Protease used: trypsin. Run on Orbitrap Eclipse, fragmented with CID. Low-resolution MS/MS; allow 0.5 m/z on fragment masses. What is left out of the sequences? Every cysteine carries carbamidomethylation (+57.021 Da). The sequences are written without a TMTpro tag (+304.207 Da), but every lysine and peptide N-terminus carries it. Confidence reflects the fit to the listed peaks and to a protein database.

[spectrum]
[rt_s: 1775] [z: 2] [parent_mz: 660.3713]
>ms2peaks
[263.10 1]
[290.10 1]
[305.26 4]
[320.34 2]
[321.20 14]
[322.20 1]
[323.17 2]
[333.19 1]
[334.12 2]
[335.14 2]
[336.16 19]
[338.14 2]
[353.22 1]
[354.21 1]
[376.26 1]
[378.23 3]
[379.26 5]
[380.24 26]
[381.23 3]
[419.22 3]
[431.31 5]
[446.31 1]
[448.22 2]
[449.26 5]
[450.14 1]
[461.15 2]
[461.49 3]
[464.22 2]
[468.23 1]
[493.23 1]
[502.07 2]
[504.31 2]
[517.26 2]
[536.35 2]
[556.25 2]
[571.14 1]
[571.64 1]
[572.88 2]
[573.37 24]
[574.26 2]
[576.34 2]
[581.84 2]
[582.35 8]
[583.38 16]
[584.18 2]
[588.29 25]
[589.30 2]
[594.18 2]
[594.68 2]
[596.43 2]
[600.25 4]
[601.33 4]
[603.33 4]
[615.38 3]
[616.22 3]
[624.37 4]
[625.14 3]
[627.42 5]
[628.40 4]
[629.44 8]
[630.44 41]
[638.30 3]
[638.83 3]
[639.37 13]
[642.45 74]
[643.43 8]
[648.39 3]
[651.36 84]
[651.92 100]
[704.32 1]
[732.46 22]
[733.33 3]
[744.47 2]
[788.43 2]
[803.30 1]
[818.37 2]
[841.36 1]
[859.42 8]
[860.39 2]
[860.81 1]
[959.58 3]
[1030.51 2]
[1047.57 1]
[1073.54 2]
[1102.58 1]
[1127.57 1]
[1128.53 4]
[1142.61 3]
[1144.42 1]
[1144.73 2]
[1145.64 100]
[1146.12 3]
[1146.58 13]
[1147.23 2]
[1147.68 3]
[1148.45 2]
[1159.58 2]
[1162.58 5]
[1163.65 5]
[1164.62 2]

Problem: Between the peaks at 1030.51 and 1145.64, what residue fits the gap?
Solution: Subtraction gives 115.13, which matches the residue mass of aspartate (D) (115.03).

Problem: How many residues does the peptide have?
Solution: It contains 10 residues.

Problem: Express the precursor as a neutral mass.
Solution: The calculation (m/z − 1.00728) × 2 returns 1318.728 Da.

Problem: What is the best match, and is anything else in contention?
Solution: RAAEAGVADR
Certainty: firm, 99%

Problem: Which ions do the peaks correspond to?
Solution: 461.49 = b_1 | 517.26 = y_5 | 573.37 = b_9²⁺ | 588.29 = y_6 | 589.30 = y_6 isotope | 603.33 = b_3 | 651.36 = parent-H2O²⁺ | 732.46 = b_4 | 733.33 = b_4 isotope | 788.43 = y_8 | 859.42 = y_9 | 959.58 = b_7 | 1030.51 = b_8 | 1128.53 = b_9-NH3 | 1145.64 = b_9

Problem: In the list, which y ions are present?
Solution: y5, y6, y8 and y9.

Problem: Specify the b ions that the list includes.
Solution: b1, b3, b4, b7, b8 and b9.